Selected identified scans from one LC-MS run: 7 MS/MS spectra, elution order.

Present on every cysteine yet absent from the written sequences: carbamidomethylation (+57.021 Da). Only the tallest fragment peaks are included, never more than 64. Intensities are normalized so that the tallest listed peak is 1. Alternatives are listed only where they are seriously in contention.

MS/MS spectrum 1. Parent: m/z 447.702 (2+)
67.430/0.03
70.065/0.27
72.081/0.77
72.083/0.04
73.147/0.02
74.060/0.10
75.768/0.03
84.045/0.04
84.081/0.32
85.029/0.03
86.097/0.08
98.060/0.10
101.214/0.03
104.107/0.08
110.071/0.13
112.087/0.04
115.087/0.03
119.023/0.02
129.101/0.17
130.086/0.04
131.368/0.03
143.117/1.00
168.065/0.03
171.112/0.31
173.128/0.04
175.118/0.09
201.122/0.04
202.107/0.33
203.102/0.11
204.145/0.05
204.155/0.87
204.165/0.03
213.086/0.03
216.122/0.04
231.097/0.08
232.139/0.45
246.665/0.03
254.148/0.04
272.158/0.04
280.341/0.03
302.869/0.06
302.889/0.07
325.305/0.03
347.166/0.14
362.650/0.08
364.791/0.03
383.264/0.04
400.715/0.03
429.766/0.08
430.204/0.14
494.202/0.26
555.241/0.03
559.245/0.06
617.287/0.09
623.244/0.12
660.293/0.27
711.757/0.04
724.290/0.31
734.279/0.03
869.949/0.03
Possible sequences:
* AVTEM[Oxidation]N[Deamidated]GR | firm
PTMs: oxidation on M5 and deamidation on N6
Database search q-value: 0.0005
Precursor neutral mass: 893.389 Da
Marked peaks:
67.430/0.03 ?
70.065/0.27 ?
72.081/0.77 Imm-V
72.083/0.04 ?
73.147/0.02 ?
74.060/0.10 Imm-T
75.768/0.03 ?
84.045/0.04 Imm-E-H2O
84.081/0.32 ?
85.029/0.03 ?
86.097/0.08 ?
98.060/0.10 ?
101.214/0.03 ?
104.107/0.08 ?
110.071/0.13 ?
112.087/0.04 Imm-R-NH3
115.087/0.03 ?
119.023/0.02 ?
129.101/0.17 ?
130.086/0.04 ?
131.368/0.03 ?
143.117/1.00 a2
168.065/0.03 ?
171.112/0.31 b2
173.128/0.04 int(VT-CO)
175.118/0.09 y1
201.122/0.04 int(VT)
202.107/0.33 ?
203.102/0.11 int(TE-CO)
204.145/0.05 ?
204.155/0.87 ?
204.165/0.03 ?
213.086/0.03 int(TE-H2O)
216.122/0.04 ?
231.097/0.08 int(TE)
232.139/0.45 y2
246.665/0.03 ?
254.148/0.04 b3-H2O
272.158/0.04 b3
280.341/0.03 ?
302.869/0.06 ?
302.889/0.07 ?
325.305/0.03 ?
347.166/0.14 y3
362.650/0.08 y6++
364.791/0.03 ?
383.264/0.04 ?
400.715/0.03 ?
429.766/0.08 ?
430.204/0.14 y4-CH4SO
494.202/0.26 y4
555.241/0.03 ?
559.245/0.06 y5-CH4SO
617.287/0.09 ?
623.244/0.12 y5
660.293/0.27 y6-CH4SO
711.757/0.04 ?
724.290/0.31 y6
734.279/0.03 ?
869.949/0.03 ?

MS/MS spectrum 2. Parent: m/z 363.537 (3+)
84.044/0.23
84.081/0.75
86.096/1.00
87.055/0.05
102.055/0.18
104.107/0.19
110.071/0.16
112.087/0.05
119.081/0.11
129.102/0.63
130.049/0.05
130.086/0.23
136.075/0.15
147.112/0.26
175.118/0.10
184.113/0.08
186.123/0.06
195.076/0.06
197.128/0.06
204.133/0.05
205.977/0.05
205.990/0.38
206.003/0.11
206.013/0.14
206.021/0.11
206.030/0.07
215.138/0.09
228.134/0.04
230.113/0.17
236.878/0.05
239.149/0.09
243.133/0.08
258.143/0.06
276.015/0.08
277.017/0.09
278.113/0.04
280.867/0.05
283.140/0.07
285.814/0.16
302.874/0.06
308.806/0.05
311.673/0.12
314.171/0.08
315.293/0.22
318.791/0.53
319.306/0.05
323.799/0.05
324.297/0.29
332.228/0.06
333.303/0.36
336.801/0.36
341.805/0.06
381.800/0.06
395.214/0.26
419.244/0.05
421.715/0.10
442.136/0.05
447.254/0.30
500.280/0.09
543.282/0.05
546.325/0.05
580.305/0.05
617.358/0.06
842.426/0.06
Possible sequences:
* TQLEAVN[Deamidated]GKK | good
PTMs: deamidation on N7
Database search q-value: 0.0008
Precursor neutral mass: 1087.589 Da
Marked peaks:
84.044/0.23 Imm-E-H2O
84.081/0.75 Imm-K-NH3
86.096/1.00 Imm-L/I
87.055/0.05 ?
102.055/0.18 Imm-E
104.107/0.19 ?
110.071/0.16 ?
112.087/0.05 ?
119.081/0.11 ?
129.102/0.63 y1-H2O
130.049/0.05 ?
130.086/0.23 y1-NH3
136.075/0.15 ?
147.112/0.26 y1
175.118/0.10 ?
184.113/0.08 ?
186.123/0.06 ?
195.076/0.06 ?
197.128/0.06 ?
204.133/0.05 ?
205.977/0.05 ?
205.990/0.38 ?
206.003/0.11 ?
206.013/0.14 ?
206.021/0.11 ?
206.030/0.07 ?
215.138/0.09 ?
228.134/0.04 ?
230.113/0.17 b2
236.878/0.05 ?
239.149/0.09 ?
243.133/0.08 ?
258.143/0.06 ?
276.015/0.08 ?
277.017/0.09 ?
278.113/0.04 ?
280.867/0.05 ?
283.140/0.07 ?
285.814/0.16 ?
302.874/0.06 ?
308.806/0.05 ?
311.673/0.12 ?
314.171/0.08 int(LEA)
315.293/0.22 ?
318.791/0.53 ?
319.306/0.05 ?
323.799/0.05 ?
324.297/0.29 ?
332.228/0.06 y3
333.303/0.36 ?
336.801/0.36 ?
341.805/0.06 ?
381.800/0.06 ?
395.214/0.26 ?
419.244/0.05 ?
421.715/0.10 ?
442.136/0.05 ?
447.254/0.30 y4
500.280/0.09 ?
543.282/0.05 ?
546.325/0.05 y5
580.305/0.05 ?
617.358/0.06 y6
842.426/0.06 ?

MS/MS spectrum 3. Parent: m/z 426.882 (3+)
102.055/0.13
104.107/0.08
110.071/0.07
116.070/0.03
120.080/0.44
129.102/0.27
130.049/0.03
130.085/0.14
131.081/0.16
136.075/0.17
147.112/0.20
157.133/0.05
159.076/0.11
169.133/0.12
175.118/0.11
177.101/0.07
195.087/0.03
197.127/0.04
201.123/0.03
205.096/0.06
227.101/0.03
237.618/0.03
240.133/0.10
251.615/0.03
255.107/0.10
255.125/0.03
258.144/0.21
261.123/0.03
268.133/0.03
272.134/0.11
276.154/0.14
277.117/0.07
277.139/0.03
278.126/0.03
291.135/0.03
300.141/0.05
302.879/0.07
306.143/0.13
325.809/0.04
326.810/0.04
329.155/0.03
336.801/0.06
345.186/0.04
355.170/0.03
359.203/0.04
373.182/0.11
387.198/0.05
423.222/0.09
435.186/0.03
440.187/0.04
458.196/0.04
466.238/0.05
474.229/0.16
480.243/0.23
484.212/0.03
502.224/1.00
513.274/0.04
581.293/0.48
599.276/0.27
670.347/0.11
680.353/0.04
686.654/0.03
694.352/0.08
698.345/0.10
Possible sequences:
* DRTEPVTGFQ[Deamidated]K | firm
PTMs: deamidation on Q10
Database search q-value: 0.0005
Precursor neutral mass: 1277.624 Da
Marked peaks:
102.055/0.13 Imm-E
104.107/0.08 ?
110.071/0.07 ?
116.070/0.03 ?
120.080/0.44 Imm-F
129.102/0.27 y1-H2O
130.049/0.03 ?
130.085/0.14 y1-NH3
131.081/0.16 int(TG-CO)
136.075/0.17 ?
147.112/0.20 y1
157.133/0.05 ?
159.076/0.11 int(TG)
169.133/0.12 int(PV-CO)
175.118/0.11 ?
177.101/0.07 int(GF-CO)
195.087/0.03 ?
197.127/0.04 int(PV)
201.123/0.03 int(VT)
205.096/0.06 int(GF)
227.101/0.03 int(EP)
237.618/0.03 ?
240.133/0.10 ?
251.615/0.03 b4++
255.107/0.10 b2-NH3
255.125/0.03 ?
258.144/0.21 y2-H2O
261.123/0.03 ?
268.133/0.03 ?
272.134/0.11 b2
276.154/0.14 y2
277.117/0.07 int(FQ[Deamidated])
277.139/0.03 ?
278.126/0.03 ?
291.135/0.03 b5-H2O++
300.141/0.05 b5++
302.879/0.07 ?
306.143/0.13 int(TGF)
325.809/0.04 ?
326.810/0.04 ?
329.155/0.03 ?
336.801/0.06 ?
345.186/0.04 a3
355.170/0.03 b3-H2O
359.203/0.04 ?
373.182/0.11 b3
387.198/0.05 int(RTE)
423.222/0.09 y3
435.186/0.03 int(TGFQ[Deamidated])
440.187/0.04 ?
458.196/0.04 ?
466.238/0.05 ?
474.229/0.16 a4
480.243/0.23 y4
484.212/0.03 b4-H2O
502.224/1.00 b4
513.274/0.04 ?
581.293/0.48 y5
599.276/0.27 b5
670.347/0.11 a6
680.353/0.04 y6
686.654/0.03 ?
694.352/0.08 ?
698.345/0.10 b6

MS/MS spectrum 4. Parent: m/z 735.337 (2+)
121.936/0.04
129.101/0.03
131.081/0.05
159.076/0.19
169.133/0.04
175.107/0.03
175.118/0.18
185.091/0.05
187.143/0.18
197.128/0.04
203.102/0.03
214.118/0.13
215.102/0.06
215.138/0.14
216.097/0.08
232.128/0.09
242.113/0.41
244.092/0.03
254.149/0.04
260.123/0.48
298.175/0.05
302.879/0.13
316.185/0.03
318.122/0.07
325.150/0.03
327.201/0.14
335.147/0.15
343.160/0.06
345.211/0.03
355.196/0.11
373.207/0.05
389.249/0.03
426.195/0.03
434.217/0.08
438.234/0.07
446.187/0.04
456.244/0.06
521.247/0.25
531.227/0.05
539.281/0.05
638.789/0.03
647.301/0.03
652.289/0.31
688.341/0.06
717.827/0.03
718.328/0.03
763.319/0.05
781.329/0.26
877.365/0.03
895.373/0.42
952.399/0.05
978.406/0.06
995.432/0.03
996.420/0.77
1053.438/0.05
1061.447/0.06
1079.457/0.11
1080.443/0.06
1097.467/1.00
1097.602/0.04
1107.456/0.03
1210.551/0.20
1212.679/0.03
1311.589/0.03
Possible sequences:
* TGTLTTNQ[Deamidated]MSVCR | good
PTMs: deamidation on Q8
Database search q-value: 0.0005
Precursor neutral mass: 1468.659 Da
Marked peaks:
121.936/0.04 ?
129.101/0.03 ?
131.081/0.05 a2
159.076/0.19 b2
169.133/0.04 ?
175.107/0.03 int(TT-CO)
175.118/0.18 y1
185.091/0.05 int(TT-H2O)
187.143/0.18 int(TL-CO)
197.128/0.04 int(TL-H2O)
203.102/0.03 int(TT)
214.118/0.13 ?
215.102/0.06 ?
215.138/0.14 int(TL)
216.097/0.08 int(TN)
232.128/0.09 a3
242.113/0.41 b3-H2O
244.092/0.03 int(NQ[Deamidated])
254.149/0.04 ?
260.123/0.48 b3
298.175/0.05 int(TLT-H2O)
302.879/0.13 ?
316.185/0.03 int(TLT)
318.122/0.07 y2-NH3
325.150/0.03 ?
327.201/0.14 ?
335.147/0.15 y2
343.160/0.06 ?
345.211/0.03 a4
355.196/0.11 b4-H2O
373.207/0.05 b4
389.249/0.03 ?
426.195/0.03 ?
434.217/0.08 y3
438.234/0.07 ?
446.187/0.04 int(TTNQ[Deamidated])
456.244/0.06 b5-H2O
521.247/0.25 y4
531.227/0.05 ?
539.281/0.05 ?
638.789/0.03 ?
647.301/0.03 y11-H2O++
652.289/0.31 y5
688.341/0.06 ?
717.827/0.03 ?
718.328/0.03 ?
763.319/0.05 y6-H2O
781.329/0.26 y6
877.365/0.03 y7-H2O
895.373/0.42 y7
952.399/0.05 ?
978.406/0.06 y8-H2O
995.432/0.03 ?
996.420/0.77 y8
1053.438/0.05 ?
1061.447/0.06 ?
1079.457/0.11 y9-H2O
1080.443/0.06 y9-NH3
1097.467/1.00 y9
1097.602/0.04 ?
1107.456/0.03 ?
1210.551/0.20 y10
1212.679/0.03 ?
1311.589/0.03 y11

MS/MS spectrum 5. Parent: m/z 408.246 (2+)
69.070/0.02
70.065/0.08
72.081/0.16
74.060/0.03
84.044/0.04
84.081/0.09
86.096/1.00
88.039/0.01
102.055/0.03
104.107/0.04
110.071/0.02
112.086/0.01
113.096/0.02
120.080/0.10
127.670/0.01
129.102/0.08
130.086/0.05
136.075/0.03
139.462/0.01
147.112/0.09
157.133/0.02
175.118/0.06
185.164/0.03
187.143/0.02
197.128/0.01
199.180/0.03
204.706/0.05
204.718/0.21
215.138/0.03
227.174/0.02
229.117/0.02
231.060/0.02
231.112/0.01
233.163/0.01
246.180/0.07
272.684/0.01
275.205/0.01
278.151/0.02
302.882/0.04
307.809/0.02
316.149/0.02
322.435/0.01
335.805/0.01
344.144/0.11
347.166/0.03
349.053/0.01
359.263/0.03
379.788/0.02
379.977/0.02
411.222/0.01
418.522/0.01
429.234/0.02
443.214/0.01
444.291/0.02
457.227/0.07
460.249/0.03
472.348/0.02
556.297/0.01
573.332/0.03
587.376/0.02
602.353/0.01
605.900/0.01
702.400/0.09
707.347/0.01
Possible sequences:
* LN[Deamidated]DLLVK | firm
PTMs: deamidation on N2
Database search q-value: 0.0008
Precursor neutral mass: 814.477 Da
Marked peaks:
69.070/0.02 ?
70.065/0.08 ?
72.081/0.16 Imm-V
74.060/0.03 ?
84.044/0.04 ?
84.081/0.09 Imm-K-NH3
86.096/1.00 Imm-L/I
88.039/0.01 Imm-D
102.055/0.03 ?
104.107/0.04 ?
110.071/0.02 ?
112.086/0.01 ?
113.096/0.02 ?
120.080/0.10 ?
127.670/0.01 ?
129.102/0.08 y1-H2O
130.086/0.05 y1-NH3
136.075/0.03 ?
139.462/0.01 ?
147.112/0.09 y1
157.133/0.02 ?
175.118/0.06 ?
185.164/0.03 ?
187.143/0.02 ?
197.128/0.01 ?
199.180/0.03 int(LL-CO)
204.706/0.05 ?
204.718/0.21 ?
215.138/0.03 ?
227.174/0.02 int(LL)
229.117/0.02 b2
231.060/0.02 int(N[Deamidated]D)
231.112/0.01 ?
233.163/0.01 ?
246.180/0.07 y2
272.684/0.01 ?
275.205/0.01 ?
278.151/0.02 ?
302.882/0.04 ?
307.809/0.02 ?
316.149/0.02 a3
322.435/0.01 ?
335.805/0.01 ?
344.144/0.11 b3
347.166/0.03 ?
349.053/0.01 ?
359.263/0.03 y3
379.788/0.02 ?
379.977/0.02 ?
411.222/0.01 ?
418.522/0.01 ?
429.234/0.02 a4
443.214/0.01 ?
444.291/0.02 ?
457.227/0.07 b4
460.249/0.03 ?
472.348/0.02 y4
556.297/0.01 ?
573.332/0.03 ?
587.376/0.02 y5
602.353/0.01 ?
605.900/0.01 ?
702.400/0.09 y6
707.347/0.01 ?

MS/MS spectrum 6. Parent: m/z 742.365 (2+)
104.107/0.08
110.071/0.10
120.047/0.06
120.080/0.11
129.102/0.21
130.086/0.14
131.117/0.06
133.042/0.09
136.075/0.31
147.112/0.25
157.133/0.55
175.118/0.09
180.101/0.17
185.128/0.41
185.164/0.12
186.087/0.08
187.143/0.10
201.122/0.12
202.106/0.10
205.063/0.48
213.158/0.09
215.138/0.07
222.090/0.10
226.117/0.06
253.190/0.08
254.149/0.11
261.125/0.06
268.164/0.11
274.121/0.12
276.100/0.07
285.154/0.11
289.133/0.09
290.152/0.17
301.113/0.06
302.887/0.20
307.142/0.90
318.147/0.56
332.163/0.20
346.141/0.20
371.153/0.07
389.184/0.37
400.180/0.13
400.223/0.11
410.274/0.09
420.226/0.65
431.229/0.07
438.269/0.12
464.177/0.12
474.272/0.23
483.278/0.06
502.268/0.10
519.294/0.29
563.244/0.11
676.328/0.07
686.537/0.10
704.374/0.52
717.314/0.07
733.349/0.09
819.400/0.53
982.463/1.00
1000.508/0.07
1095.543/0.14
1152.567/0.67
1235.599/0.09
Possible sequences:
* ALM[Oxidation]GLYN[Deamidated]GQVLCK | firm
PTMs: oxidation on M3 and deamidation on N7
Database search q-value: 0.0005
Precursor neutral mass: 1482.715 Da
Marked peaks:
104.107/0.08 ?
110.071/0.10 ?
120.047/0.06 ?
120.080/0.11 ?
129.102/0.21 y1-H2O
130.086/0.14 y1-NH3
131.117/0.06 ?
133.042/0.09 Imm-C(cam)
136.075/0.31 Imm-Y
147.112/0.25 y1
157.133/0.55 a2
175.118/0.09 ?
180.101/0.17 ?
185.128/0.41 b2
185.164/0.12 int(VL-CO)
186.087/0.08 int(GQ)
187.143/0.10 ?
201.122/0.12 ?
202.106/0.10 ?
205.063/0.48 int(M[Oxidation]G)
213.158/0.09 int(VL)
215.138/0.07 ?
222.090/0.10 ?
226.117/0.06 ?
253.190/0.08 ?
254.149/0.11 ?
261.125/0.06 int(LM[Oxidation])
268.164/0.11 b3-CH4SO
274.121/0.12 int(LC)
276.100/0.07 ?
285.154/0.11 int(GQV)
289.133/0.09 y2-H2O
290.152/0.17 ?
301.113/0.06 int(N[Deamidated]GQ)
302.887/0.20 ?
307.142/0.90 y2
318.147/0.56 int(LM[Oxidation]G)
332.163/0.20 b3
346.141/0.20 ?
371.153/0.07 ?
389.184/0.37 b4
400.180/0.13 int(N[Deamidated]GQV)
400.223/0.11 ?
410.274/0.09 ?
420.226/0.65 y3
431.229/0.07 int(LM[Oxidation]GL)
438.269/0.12 b5-CH4SO
464.177/0.12 int(YN[Deamidated]GQ)
474.272/0.23 a5
483.278/0.06 ?
502.268/0.10 b5
519.294/0.29 y4
563.244/0.11 ?
676.328/0.07 ?
686.537/0.10 ?
704.374/0.52 y6
717.314/0.07 ?
733.349/0.09 ?
819.400/0.53 y7
982.463/1.00 y8
1000.508/0.07 b10-CH4SO
1095.543/0.14 y9
1152.567/0.67 y10
1235.599/0.09 y11-CH4SO

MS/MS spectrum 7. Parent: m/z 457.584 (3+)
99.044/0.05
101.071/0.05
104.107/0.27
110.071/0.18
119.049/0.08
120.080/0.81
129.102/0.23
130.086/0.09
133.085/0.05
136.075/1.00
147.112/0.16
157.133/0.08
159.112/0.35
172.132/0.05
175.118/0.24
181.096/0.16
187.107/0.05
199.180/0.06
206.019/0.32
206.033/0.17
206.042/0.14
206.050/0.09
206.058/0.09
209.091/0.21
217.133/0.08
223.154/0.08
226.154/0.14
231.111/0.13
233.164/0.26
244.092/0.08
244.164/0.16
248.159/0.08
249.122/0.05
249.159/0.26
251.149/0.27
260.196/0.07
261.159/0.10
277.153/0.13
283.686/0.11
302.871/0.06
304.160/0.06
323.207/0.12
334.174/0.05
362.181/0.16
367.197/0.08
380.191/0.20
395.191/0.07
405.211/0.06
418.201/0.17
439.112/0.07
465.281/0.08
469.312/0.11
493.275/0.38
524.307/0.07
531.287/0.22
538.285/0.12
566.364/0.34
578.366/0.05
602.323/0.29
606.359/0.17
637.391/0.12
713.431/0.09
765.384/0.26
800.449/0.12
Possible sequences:
* HLEIIYAINQ[Deamidated]R | firm
PTMs: deamidation on Q10
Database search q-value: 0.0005
Precursor neutral mass: 1369.730 Da
Marked peaks:
99.044/0.05 ?
101.071/0.05 ?
104.107/0.27 ?
110.071/0.18 Imm-H
119.049/0.08 ?
120.080/0.81 ?
129.102/0.23 ?
130.086/0.09 ?
133.085/0.05 ?
136.075/1.00 Imm-Y
147.112/0.16 ?
157.133/0.08 ?
159.112/0.35 ?
172.132/0.05 ?
175.118/0.24 y1
181.096/0.16 ?
187.107/0.05 ?
199.180/0.06 ?
206.019/0.32 ?
206.033/0.17 ?
206.042/0.14 ?
206.050/0.09 ?
206.058/0.09 ?
209.091/0.21 ?
217.133/0.08 ?
223.154/0.08 a2
226.154/0.14 ?
231.111/0.13 ?
233.164/0.26 ?
244.092/0.08 ?
244.164/0.16 ?
248.159/0.08 ?
249.122/0.05 ?
249.159/0.26 ?
251.149/0.27 b2
260.196/0.07 ?
261.159/0.10 ?
277.153/0.13 ?
283.686/0.11 ?
302.871/0.06 ?
304.160/0.06 y2
323.207/0.12 ?
334.174/0.05 ?
362.181/0.16 b3-H2O
367.197/0.08 ?
380.191/0.20 b3
395.191/0.07 ?
405.211/0.06 ?
418.201/0.17 y3
439.112/0.07 ?
465.281/0.08 a4
469.312/0.11 ?
493.275/0.38 b4
524.307/0.07 ?
531.287/0.22 y4
538.285/0.12 ?
566.364/0.34 ?
578.366/0.05 a5
602.323/0.29 y5
606.359/0.17 b5
637.391/0.12 ?
713.431/0.09 ?
765.384/0.26 y6
800.449/0.12 ?

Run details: This sample is of Mus musculus origin. Experimental condition: genotype: wild type; treatment: anti-DBT antibody pull-down. Protease: trypsin. Acquisition details: instrument Q Exactive, fragmentation HCD.